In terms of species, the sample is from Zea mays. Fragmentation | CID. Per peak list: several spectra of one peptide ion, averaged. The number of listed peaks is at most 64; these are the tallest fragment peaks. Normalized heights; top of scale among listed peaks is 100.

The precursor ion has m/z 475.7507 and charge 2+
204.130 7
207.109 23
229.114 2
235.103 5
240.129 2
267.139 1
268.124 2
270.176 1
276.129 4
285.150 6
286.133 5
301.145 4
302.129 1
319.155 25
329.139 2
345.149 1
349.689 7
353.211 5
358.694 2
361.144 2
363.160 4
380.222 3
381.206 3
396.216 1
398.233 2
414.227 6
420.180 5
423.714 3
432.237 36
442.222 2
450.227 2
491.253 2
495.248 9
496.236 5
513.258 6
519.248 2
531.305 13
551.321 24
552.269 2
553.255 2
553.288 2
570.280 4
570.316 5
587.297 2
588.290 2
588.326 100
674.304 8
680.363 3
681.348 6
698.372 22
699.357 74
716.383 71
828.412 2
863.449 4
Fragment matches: {"y2": 204.130, "a2": 207.109, "internal-LD": 229.114, "b2": 235.103, "internal-GVL": 270.176, "internal-FQ": 276.129, "internal-QGV": 285.150, "internal-LDG": 286.133, "y3-18": 301.145, "y3-17": 302.129, "y3": 319.155, "b3-18": 345.149, "y7-18^2+": 349.689, "y7^2+": 358.694, "b3": 363.160, "internal-QGVL": 398.233, "y4-18": 414.227, "b4": 420.180, "y8-17^2+": 423.714, "y4": 432.237, "a5": 491.253, "b5": 519.248, "y5": 531.305, "y6-18": 570.316, "y6": 588.326, "y7-18": 698.372, "y7-17": 699.357, "y7": 716.383, "y8": 863.449}
What it could be:
  SFQGVLDGK (secure)
PTMs: none; Formula: C42H67N11O14; Theoretical neutral mass: 949.4869 Da; Matched intensity: 81%; Cleavages seen: 7 of 8; Taxon: Zea mays